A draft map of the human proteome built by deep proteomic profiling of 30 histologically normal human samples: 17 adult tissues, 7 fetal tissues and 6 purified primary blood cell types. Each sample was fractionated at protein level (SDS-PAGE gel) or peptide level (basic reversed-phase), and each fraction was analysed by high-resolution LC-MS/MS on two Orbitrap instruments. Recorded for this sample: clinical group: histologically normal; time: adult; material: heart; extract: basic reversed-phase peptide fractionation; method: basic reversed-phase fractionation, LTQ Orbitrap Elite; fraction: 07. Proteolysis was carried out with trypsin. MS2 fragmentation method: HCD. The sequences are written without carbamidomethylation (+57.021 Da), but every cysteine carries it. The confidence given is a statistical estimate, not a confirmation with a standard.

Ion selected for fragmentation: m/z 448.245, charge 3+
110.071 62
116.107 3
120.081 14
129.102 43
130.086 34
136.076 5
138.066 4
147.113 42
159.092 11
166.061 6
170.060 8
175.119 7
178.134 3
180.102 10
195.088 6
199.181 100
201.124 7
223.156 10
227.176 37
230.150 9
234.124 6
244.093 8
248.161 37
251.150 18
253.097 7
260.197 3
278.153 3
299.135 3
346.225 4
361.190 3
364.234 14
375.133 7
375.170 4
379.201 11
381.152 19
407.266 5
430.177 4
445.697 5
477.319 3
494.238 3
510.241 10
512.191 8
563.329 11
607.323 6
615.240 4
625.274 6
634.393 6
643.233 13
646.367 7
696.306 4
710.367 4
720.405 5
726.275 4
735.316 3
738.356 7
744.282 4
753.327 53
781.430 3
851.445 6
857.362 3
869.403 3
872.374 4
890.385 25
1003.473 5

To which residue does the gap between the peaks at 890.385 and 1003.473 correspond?
The observed gap, 113.088, agrees with the residue mass of leucine or isoleucine (L/I), 113.084.

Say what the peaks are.
147.11 [y1] | 248.16 [y2] | 379.20 [y3] | 510.24 [y4] | 625.27 [y5] | 696.31 [y6] | 753.33 [y7] | 890.39 [y8] | 445.70 [y8^2] | 1003.47 [y9] | 227.18 [b2] | 129.10 [y1-H2O] | 130.09 [y1-NH3] | 230.15 [y2-H2O] | 361.19 [y3-H2O] | 735.32 [y7-H2O] | 872.37 [y8-H2O] | 199.18 [a2] | 195.09 [int(HG)] | 223.16 [int(LH-CO)] | 244.09 [int(GAD)] | 251.15 [int(LH)] | 364.23 [int(LLH)] | 375.13 [int(GADM)] | 381.15 [int(HGAD)] | 477.32 [int(LLLH)] | 110.07 [immonium H]

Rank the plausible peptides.
* LLLLHGADMMTK - 0.99

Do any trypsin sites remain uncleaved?
There are none.

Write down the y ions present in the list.
y1, y2, y3, y4, y5, y6, y7, y8 and y9.